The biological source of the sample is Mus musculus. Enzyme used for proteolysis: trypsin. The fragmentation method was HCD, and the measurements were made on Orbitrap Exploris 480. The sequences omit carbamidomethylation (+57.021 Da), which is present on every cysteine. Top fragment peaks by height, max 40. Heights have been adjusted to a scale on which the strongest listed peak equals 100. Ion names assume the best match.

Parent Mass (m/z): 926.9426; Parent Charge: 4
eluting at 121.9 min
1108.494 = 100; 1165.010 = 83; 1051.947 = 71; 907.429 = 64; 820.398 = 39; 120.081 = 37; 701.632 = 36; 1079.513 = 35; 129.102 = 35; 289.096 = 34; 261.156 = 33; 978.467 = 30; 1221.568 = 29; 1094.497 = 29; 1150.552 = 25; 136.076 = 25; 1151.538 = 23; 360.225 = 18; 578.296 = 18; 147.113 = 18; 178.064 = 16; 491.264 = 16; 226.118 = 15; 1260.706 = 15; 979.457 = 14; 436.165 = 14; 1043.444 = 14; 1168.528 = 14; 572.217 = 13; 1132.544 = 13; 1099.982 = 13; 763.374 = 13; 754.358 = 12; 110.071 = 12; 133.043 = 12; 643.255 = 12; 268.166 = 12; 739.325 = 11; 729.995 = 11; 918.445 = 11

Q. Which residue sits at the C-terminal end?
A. K (lysine).

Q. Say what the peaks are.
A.
- b_19(2+), 1108.49
- b_18(2+), 1051.95
- y_9, 907.43
- y_8, 820.40
- imm. F, 120.08
- b_18(3+), 701.63
- y_11, 1079.51
- y_1-18, 129.10
- b_2, 289.10
- y_2, 261.16
- y_10, 978.47
- b_21(2+), 1221.57
- y_12, 1150.55
- imm. Y, 136.08
- y_3, 360.23
- y_5, 578.30
- y_1, 147.11
- y_4, 491.26
- b_3, 436.17
- y_12-18, 1132.54
- b_19-17(2+), 1099.98
- y_7, 763.37
- imm. H, 110.07
- a_1, 133.04
- b_19(3+), 739.33

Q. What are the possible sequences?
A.
1) CQFSLAQECLHHAQDYGGLLLLATASGNASMVNK 0.99

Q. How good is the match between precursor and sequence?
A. The m/z calculates to 926.9459, so the error is -3.6 ppm.